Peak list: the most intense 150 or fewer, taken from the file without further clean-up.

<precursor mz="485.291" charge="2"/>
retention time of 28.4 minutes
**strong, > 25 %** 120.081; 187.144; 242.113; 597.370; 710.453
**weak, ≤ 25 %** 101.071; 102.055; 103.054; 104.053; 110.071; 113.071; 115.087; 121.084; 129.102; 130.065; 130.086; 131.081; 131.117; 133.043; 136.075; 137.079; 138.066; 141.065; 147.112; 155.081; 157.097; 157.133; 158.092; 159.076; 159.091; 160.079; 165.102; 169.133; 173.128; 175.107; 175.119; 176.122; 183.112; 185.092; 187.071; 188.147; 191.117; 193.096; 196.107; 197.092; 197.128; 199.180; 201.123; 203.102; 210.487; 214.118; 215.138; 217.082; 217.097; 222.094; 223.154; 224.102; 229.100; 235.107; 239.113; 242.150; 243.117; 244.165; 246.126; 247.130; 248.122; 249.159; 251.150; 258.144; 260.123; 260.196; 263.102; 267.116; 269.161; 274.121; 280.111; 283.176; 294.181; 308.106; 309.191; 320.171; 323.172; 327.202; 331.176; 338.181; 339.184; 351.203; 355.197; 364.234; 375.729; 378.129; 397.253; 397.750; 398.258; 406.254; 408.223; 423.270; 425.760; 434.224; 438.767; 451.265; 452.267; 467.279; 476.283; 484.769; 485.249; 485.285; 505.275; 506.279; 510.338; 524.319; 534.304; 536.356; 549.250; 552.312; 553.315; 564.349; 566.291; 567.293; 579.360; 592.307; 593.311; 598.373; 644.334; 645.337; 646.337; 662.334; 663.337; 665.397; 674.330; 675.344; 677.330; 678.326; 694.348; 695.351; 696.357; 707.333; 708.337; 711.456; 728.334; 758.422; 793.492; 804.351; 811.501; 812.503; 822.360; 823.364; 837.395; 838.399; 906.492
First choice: GTTISLHLK
Estimated probability: 99%
Modifications: none | Calculated mass: 968.5655 Da | Bond coverage: 7 of 8 | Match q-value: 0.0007 | Source protein: Endoplasmin-like (LOC116304863, A0A6P8IX34) | Protein positions: 252-260 | Measured neutral mass: 968.567 Da
Labelled peaks:
597.370 → y5
242.113 → b3-H2O
710.453 → y6
397.253 → y3
811.501 → y7
338.181 → internal SLH
131.081 → a2
147.112 → y1
159.076 → b2
110.071 → immonium H
129.102 → y1-H2O
598.373 → y5 M+1
451.265 → internal ISLH
141.065 → b2-H2O
260.196 → y2
711.456 → y6 M+1
130.086 → y1-NH3
812.503 → y7 M+1
510.338 → y4
260.123 → b3
452.267 → internal ISLH M+1
398.258 → y3 M+1
406.254 → y7 2+
485.285 → p 2+
476.283 → p-H2O 2+
320.171 → internal SLH-H2O
339.184 → internal SLH M+1
243.117 → b3-H2O M+1
355.197 → b4-H2O
579.360 → y5-H2O
364.234 → internal LHL
160.079 → b2 M+1
793.492 → y7-H2O
Further peaks fit a co-eluting peptide: FDDSPGGFK [z=2] - b2 263.102, y2 294.181, y3 351.203, b3 378.129, y4 408.223, y5 505.275, y6 592.307, y7 707.333, y8 822.360

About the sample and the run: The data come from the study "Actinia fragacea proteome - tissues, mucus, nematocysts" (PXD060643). In terms of species, the sample is from Actinia fragacea. The proteins were cleaved with trypsin. The mass spectrometer used for acquisition was Q Exactive HF.